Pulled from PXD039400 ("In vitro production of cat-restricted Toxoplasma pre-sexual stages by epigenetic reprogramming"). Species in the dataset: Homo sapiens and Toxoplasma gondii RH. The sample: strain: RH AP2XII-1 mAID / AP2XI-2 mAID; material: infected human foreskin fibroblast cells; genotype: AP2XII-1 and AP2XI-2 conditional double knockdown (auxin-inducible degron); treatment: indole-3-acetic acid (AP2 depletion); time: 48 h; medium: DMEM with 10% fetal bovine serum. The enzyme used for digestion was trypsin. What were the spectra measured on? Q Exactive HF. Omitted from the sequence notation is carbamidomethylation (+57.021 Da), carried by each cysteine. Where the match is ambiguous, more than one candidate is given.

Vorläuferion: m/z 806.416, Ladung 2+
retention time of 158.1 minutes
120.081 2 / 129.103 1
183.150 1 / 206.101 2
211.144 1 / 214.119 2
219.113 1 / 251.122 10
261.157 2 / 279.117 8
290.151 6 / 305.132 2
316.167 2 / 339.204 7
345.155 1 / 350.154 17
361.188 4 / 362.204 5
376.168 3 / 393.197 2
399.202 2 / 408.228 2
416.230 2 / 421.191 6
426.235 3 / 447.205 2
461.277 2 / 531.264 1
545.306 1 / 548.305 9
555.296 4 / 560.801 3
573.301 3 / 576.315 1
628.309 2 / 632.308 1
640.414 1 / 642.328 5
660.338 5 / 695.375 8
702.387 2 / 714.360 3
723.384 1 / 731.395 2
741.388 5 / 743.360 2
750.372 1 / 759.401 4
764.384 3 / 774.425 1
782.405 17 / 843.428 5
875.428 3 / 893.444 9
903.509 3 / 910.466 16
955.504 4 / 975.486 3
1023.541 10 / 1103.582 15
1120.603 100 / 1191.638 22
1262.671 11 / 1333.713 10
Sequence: MFAAAPLQSFSVTNK - 0.99
PTMs: none; Formula: C73H114N18O21S; Cleavages seen: 12 of 14; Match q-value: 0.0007; Taxon: Toxoplasma gondii; Peptide ends: one end was not made by the enzyme
Peak identities: 120.081 = immonium F, 129.103 = y1-H2O, 183.150 = int(PL-CO), 211.144 = int(PL), 214.119 = int(AAA), 219.113 = int(FA), 251.122 = a2, 261.157 = y2, 279.117 = b2, 290.151 = int(FAA), 339.204 = int(PLQ), 350.154 = b3, 361.188 = int(FAAA), 362.204 = y3, 393.197 = a4, 421.191 = b4, 426.235 = int(PLQS), 461.277 = y4, 548.305 = y5, 560.801 = y10++, 573.301 = int(PLQSF), 660.338 = int(PLQSFS), 695.375 = y6, 782.405 = y7, 893.444 = y8-NH3, 910.466 = y8, 1023.541 = y9, 1103.582 = y10-NH3, 1120.603 = y10, 1191.638 = y11, 1262.671 = y12, 1333.713 = y13